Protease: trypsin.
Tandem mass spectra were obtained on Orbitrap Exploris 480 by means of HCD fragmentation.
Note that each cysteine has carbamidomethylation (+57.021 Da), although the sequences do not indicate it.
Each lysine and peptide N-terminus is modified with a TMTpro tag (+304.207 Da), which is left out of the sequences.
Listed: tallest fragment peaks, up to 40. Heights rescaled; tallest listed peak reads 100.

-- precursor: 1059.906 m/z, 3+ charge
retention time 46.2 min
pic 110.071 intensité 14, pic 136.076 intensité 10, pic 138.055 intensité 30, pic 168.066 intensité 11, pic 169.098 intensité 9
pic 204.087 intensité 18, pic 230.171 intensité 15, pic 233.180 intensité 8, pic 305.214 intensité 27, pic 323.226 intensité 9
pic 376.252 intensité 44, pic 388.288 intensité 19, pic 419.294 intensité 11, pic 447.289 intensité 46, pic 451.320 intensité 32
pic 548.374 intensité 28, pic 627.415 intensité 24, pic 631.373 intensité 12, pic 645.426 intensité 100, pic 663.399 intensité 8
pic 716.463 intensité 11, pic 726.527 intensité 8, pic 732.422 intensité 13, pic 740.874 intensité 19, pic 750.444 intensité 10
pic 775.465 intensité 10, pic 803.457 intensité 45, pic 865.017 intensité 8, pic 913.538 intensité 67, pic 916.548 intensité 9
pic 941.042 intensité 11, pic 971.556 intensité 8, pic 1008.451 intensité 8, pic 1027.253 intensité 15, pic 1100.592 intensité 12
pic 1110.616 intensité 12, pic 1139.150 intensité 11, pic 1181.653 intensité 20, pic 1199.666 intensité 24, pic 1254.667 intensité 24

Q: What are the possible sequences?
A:
1. AAPSTAPAEAT[Phospho]PPKPGEAEAPPK 99%

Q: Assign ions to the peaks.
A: 169.098: internal AP; 305.214: cleaved tag; 376.252: b1+; 419.294: a2+; 447.289: b2+; 451.320: y1+; 548.374: y2+; 627.415: y3-H2O+; 631.373: b4+; 645.426: y3+; 716.463: y4+; 732.422: b5+; 775.465: a6+; 803.457: b6+; 865.017: y11++; 913.538: y12++; 916.548: y6+; 941.042: b14-H3PO4++; 971.556: b8+; 1027.253: prec-H3PO4+++; 1100.592: b9+; 1139.150: y17-H3PO4++; 1181.653: y9-H2O+; 1199.666: y9+; 1254.667: b11-H3PO4+

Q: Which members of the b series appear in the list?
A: b1, b2, b4, b5, b6, b8 and b9.

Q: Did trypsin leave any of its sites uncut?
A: None.

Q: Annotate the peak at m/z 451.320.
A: The signal at m/z 451.320 corresponds to y1+, namely the last residue (K), charge 1+.

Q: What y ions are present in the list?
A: y1, y2, y3, y4, y6, y9, y11 and y12.